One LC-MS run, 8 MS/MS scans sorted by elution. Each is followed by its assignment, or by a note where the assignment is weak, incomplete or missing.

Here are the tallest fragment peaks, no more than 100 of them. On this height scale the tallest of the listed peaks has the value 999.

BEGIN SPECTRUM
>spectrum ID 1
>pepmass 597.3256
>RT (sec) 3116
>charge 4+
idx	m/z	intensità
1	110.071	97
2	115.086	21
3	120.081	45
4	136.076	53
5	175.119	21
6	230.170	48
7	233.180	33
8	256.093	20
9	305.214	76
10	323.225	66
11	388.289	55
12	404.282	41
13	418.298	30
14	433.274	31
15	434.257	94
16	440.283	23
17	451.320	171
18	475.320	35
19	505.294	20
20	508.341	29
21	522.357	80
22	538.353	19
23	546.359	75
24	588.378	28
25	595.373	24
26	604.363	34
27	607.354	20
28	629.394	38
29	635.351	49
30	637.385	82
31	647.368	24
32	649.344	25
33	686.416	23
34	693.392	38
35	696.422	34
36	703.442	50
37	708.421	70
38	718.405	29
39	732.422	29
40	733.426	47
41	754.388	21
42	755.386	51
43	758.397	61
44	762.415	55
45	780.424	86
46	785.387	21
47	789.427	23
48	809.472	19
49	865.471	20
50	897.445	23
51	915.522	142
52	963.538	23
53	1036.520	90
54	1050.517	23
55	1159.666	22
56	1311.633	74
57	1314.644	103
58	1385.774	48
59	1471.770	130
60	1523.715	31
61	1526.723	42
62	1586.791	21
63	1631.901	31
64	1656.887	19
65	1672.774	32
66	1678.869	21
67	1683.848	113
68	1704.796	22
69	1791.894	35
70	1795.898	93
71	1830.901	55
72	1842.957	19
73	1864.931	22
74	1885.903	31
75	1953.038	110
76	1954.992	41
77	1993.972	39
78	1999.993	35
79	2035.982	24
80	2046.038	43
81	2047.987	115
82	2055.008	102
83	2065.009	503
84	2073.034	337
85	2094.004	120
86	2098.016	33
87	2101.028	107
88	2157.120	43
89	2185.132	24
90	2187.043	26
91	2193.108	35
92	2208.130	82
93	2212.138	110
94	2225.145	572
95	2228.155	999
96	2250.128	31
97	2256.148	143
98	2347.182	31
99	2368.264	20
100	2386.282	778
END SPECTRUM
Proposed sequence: (+304.21)-ELRPDGTLNQVEGEAK(+304.21), carrying a sodium ion in place of a proton (+21.982 Da) at an undetermined site (uncertain, 40%); else other (uncertain, 60%)
Fragment assignments: 305.214 [cleaved tag], 434.257 [b1], 451.320 [y1], 522.357 [y2], 686.416 [b3-NH3], 703.442 [b3], 708.421 [y4], 785.387 [y12-NH3 2+], 915.522 [b5], 1471.770 [y11], 1586.791 [y12], 1678.869 [b12], 1683.848 [y13], 1864.931 [b14], 1953.038 [y15], 2386.282 [precursor]

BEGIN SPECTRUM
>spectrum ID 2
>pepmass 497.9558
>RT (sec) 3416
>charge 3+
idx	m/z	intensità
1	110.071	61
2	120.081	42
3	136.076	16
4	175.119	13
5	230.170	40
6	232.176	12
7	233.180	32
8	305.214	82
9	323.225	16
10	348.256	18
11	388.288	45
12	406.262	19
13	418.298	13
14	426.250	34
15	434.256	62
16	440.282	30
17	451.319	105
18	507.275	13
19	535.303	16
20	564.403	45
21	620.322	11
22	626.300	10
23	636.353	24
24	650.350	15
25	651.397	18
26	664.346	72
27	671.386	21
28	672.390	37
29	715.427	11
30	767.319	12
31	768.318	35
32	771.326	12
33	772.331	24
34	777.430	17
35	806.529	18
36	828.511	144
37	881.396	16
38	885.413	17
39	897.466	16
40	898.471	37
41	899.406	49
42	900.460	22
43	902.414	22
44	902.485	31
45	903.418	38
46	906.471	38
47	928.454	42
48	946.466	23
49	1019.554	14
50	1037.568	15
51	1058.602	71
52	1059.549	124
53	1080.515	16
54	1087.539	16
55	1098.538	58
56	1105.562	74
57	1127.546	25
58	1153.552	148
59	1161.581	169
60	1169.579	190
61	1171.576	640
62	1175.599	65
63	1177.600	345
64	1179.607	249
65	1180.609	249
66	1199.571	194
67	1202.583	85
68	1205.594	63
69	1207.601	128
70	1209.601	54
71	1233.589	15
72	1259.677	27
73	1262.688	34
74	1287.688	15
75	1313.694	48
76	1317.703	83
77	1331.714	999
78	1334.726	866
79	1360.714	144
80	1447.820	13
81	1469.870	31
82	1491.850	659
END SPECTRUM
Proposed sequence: (+304.21)-ETELELK(+304.21) with a sodium ion in place of a proton (+21.982 Da) (unlocalised) (uncertain, 40%); else other (uncertain, 60%)
Fragment assignments: 305.214 [cleaved tag], 406.262 [a1], 434.256 [b1], 451.319 [y1], 535.303 [b2], 564.403 [y2], 636.353 [a3], 664.346 [b3], 715.427 [y3], 777.430 [b4], 828.511 [y4], 900.460 [a5], 928.454 [b5], 1058.602 [y6], 1491.850 [precursor]

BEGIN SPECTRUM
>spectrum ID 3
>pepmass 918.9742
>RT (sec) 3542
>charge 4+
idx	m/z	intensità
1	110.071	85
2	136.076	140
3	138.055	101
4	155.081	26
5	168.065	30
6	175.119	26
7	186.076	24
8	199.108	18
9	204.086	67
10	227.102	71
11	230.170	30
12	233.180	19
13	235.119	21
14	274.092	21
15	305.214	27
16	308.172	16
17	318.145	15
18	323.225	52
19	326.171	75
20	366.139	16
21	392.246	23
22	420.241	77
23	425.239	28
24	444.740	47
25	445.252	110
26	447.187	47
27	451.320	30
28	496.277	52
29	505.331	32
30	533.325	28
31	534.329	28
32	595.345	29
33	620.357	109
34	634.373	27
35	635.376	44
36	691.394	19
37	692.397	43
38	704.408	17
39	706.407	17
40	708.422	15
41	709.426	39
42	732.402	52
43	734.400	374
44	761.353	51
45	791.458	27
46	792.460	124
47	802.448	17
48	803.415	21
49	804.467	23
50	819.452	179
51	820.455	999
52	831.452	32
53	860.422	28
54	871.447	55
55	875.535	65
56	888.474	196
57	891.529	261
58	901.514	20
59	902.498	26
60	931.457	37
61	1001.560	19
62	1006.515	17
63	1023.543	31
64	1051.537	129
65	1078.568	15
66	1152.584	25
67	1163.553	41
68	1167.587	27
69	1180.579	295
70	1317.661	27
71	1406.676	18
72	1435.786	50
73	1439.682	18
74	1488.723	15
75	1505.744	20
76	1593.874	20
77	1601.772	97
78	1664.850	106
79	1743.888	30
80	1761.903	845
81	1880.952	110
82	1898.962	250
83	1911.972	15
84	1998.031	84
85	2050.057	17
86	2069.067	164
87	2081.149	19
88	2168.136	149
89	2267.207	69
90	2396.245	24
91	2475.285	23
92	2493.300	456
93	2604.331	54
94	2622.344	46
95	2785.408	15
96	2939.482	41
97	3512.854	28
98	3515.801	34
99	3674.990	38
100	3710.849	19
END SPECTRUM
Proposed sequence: unknown

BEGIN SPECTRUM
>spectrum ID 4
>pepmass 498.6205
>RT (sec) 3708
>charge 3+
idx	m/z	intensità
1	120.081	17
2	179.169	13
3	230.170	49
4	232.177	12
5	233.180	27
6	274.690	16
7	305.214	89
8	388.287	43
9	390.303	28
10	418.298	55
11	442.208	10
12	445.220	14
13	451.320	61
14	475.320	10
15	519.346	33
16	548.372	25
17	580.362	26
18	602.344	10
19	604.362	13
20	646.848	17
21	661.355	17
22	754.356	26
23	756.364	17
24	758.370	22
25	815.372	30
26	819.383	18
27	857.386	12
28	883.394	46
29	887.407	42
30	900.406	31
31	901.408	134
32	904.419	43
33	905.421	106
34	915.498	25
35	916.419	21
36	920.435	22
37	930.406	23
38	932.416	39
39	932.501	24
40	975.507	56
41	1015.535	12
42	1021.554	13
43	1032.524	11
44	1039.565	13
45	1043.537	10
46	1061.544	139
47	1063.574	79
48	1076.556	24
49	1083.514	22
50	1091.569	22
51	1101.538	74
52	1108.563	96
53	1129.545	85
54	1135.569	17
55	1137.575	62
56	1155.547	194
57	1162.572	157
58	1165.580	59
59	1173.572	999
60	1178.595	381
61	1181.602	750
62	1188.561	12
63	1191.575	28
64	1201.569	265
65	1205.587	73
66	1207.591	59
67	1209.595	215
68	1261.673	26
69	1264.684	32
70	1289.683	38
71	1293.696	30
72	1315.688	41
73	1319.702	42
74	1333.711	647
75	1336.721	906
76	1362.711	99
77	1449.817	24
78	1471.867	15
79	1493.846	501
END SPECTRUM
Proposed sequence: no reliable match

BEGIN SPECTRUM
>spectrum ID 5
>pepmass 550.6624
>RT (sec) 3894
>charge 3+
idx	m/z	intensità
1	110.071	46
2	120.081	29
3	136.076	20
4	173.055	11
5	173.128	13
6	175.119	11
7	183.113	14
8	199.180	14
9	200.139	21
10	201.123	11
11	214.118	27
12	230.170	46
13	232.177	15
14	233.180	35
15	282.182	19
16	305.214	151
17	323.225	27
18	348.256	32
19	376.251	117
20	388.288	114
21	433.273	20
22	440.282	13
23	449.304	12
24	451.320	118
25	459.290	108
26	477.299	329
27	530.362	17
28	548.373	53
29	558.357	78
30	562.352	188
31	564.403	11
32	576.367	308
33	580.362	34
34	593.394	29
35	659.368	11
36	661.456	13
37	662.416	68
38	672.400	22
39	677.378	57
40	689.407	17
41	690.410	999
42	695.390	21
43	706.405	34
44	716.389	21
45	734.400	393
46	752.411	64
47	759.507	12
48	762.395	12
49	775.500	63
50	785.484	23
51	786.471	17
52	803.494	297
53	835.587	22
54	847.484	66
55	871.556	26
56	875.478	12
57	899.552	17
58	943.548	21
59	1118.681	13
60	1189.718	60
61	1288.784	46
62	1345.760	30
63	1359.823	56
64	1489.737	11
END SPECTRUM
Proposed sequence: unidentified

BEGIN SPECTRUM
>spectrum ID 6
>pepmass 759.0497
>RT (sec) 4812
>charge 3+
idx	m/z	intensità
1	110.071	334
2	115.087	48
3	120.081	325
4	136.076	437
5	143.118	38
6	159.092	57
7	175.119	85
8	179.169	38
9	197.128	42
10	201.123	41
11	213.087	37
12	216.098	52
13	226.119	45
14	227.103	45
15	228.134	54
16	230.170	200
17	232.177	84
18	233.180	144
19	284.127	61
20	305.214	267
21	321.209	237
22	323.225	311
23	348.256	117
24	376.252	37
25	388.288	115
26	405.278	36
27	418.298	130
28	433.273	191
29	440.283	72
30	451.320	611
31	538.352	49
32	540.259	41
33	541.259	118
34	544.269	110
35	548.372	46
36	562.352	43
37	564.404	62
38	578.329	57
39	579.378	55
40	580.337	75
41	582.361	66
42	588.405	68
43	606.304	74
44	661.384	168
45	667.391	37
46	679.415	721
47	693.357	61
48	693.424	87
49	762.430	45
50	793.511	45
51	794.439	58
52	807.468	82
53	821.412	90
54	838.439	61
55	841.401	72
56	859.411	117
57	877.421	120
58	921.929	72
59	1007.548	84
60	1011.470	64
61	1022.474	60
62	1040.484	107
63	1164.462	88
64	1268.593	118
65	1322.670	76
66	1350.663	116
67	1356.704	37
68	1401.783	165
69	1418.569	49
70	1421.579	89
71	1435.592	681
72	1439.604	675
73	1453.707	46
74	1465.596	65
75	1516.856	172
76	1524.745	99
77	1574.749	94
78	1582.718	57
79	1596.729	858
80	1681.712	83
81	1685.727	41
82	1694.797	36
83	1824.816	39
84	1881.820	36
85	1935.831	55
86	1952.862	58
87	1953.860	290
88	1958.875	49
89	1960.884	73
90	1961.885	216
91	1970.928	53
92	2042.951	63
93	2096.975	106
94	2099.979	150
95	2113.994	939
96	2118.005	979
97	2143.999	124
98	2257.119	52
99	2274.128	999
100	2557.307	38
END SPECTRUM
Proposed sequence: none found

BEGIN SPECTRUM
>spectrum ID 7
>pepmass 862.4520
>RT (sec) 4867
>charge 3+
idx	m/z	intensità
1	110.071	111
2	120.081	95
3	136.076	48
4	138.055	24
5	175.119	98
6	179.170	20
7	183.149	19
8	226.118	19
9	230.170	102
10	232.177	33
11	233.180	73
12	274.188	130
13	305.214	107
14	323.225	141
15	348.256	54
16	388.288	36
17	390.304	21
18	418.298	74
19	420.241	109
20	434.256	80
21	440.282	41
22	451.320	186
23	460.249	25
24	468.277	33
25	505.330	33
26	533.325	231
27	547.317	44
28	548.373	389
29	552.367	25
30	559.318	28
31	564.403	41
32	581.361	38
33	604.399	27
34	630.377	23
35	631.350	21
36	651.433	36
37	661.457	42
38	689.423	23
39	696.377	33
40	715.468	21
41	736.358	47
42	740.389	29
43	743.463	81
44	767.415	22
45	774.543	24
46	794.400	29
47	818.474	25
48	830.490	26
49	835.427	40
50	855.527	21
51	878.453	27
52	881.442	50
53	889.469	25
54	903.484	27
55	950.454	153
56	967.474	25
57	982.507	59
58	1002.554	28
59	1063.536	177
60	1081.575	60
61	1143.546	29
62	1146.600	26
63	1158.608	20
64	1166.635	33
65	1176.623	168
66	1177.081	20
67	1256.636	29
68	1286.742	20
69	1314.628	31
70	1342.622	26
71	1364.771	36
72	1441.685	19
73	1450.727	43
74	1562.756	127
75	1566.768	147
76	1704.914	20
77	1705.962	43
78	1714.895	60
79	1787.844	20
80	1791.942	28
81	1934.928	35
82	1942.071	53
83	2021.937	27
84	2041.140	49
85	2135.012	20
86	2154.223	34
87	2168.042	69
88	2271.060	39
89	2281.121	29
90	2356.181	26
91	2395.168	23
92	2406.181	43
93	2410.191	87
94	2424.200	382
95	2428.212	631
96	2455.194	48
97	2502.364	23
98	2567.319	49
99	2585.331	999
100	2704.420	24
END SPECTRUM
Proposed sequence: (+304.21)-LC(+57.02)SESPENVVSTTGFSIK(+304.21), carrying a sodium ion in place of a proton (+21.982 Da) at an undetermined site (uncertain, 40%); else other (uncertain, 60%)
Fragment assignments: 120.081 [imm. F], 274.188 [y2-NH3 2+], 305.214 [cleaved tag], 390.304 [a1], 418.298 [b1], 451.320 [y1], 564.403 [y2], 651.433 [y3], 794.400 [b4], 855.527 [y5], 881.442 [b5], 1314.628 [a9], 1342.622 [b9], 1441.685 [b10], 1704.914 [y13], 1787.844 [b14], 1791.942 [y14], 1934.928 [b15], 2021.937 [b16], 2135.012 [b17], 2168.042 [y17], 2585.331 [precursor]

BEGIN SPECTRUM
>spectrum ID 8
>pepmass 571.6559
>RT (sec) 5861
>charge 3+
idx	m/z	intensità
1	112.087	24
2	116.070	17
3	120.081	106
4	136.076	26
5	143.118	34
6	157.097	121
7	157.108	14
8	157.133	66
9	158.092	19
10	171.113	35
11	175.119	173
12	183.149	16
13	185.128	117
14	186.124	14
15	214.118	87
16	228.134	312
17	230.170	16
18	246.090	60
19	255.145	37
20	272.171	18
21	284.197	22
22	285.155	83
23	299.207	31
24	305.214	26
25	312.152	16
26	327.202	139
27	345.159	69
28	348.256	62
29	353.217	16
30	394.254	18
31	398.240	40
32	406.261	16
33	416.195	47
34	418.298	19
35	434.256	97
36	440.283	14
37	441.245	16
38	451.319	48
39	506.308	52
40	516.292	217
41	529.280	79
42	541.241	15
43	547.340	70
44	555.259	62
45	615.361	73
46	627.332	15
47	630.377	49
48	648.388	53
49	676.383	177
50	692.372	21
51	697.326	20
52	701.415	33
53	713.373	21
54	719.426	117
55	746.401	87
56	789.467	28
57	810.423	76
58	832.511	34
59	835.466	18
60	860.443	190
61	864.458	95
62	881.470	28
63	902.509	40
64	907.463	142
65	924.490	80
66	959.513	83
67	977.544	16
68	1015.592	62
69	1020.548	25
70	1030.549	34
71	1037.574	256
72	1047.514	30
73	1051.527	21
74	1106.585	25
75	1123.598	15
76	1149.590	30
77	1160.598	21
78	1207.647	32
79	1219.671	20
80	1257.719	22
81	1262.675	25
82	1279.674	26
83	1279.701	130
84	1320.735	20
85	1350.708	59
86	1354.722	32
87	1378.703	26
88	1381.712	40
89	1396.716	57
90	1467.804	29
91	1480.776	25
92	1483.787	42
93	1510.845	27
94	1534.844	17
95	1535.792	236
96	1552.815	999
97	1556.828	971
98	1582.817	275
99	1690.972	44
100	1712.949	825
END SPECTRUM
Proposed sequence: unknown

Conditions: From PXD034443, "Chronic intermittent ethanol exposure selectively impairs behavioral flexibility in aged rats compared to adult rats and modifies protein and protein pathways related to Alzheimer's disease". The sample under study is from Rattus norvegicus. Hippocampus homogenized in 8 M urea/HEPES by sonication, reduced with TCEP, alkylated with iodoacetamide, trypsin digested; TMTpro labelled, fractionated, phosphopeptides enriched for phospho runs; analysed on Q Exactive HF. Experimental condition: material: hippocampus; time: aged (70 weeks old at start); tmt mix: ethanol gavage and water gavage rats; fraction: 17. Proteolysis: trypsin. MS used: Q Exactive HF.